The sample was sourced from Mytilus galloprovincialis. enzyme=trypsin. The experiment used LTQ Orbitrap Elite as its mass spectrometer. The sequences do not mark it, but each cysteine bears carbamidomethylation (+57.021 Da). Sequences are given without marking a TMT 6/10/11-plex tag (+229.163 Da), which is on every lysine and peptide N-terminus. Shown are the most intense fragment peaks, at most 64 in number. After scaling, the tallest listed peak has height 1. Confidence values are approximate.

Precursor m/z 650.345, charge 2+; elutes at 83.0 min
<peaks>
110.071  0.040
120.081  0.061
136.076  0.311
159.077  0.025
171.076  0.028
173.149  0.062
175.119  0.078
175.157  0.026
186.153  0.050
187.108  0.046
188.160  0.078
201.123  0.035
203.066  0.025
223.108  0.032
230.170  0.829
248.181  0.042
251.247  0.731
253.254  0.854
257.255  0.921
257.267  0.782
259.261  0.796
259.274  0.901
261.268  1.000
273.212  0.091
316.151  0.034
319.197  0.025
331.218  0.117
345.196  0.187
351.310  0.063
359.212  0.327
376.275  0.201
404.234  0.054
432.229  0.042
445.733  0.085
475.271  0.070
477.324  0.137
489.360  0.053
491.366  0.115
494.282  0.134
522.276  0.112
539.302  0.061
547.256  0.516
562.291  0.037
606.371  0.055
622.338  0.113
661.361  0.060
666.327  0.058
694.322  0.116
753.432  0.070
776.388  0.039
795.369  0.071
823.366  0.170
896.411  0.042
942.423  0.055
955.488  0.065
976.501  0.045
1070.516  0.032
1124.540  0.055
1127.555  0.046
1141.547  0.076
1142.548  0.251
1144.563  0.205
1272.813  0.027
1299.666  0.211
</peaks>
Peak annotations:
376.275  y1 +K
477.324  y2 +T
606.371  y3 +E
753.432  y4 +F
955.488  y6 +SD
345.196  b1 +D
432.229  b2 +S
547.256  b3 +D
694.322  b4 +F
823.366  b5 +E
404.234  a2
666.327  a4
795.369  a5
120.081  immonium F
230.170  tag ion
Shortlist:
1. DSDFETK (0.90)
Modifications: only the fixed ones
Calculated monoisotopic mass: 1298.6760 Da
Share of listed intensity explained: 22%
Cleavages seen: 6 of 6
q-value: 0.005